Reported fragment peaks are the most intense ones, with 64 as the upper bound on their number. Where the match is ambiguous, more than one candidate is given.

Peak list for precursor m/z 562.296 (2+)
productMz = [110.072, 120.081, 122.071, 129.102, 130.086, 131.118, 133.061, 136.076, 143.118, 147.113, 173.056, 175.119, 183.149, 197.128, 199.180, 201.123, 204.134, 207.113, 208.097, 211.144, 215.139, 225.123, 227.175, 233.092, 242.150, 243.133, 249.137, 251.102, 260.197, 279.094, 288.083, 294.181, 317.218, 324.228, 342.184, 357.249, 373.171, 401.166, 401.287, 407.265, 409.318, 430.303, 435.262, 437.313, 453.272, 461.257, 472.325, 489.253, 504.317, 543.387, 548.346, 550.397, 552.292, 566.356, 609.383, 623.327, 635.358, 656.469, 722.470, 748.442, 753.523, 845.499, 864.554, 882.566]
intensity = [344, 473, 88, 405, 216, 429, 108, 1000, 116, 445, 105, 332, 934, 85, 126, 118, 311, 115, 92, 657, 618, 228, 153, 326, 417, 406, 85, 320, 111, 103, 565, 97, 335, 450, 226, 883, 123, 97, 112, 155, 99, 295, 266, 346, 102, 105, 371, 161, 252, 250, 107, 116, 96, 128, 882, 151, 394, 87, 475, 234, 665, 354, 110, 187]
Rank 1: YDPIMFPLK
Match probability: 99%
Molecular formula: C55H82N10O13S | Share of listed intensity explained: 30% | Bond coverage: 7 of 8 | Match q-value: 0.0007 | Measured neutral mass: 1122.577 Da | Stretches of unproven order: Y1-D2
Peak labels:
  120.08 immonium F
  129.10 y1-H2O
  130.09 y1-NH3
  136.08 immonium Y
  147.11 y1
  251.10 a2
  260.20 y2
  279.09 b2
  342.18 internal PIM
  357.25 y3
  489.25 internal PIMF
  504.32 y4
  635.36 y5
  748.44 y6
  845.50 y7

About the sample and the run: Organisms in this study: Spodoptera frugiperda and Trichoplusia ni. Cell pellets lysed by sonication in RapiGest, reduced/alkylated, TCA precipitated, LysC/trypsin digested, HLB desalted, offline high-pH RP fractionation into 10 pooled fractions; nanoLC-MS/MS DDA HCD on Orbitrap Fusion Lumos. Recorded for this sample: strain: Sf21; material: cells; extract: tryptic peptides, high pH reversed-phase prefractionated; method: MaxQuant Andromeda peak list, HCD FTMS. The peptides result from digestion with trypsin. Multiply charged fragments may be listed at their singly charged m/z, since the data were charge-deconvoluted.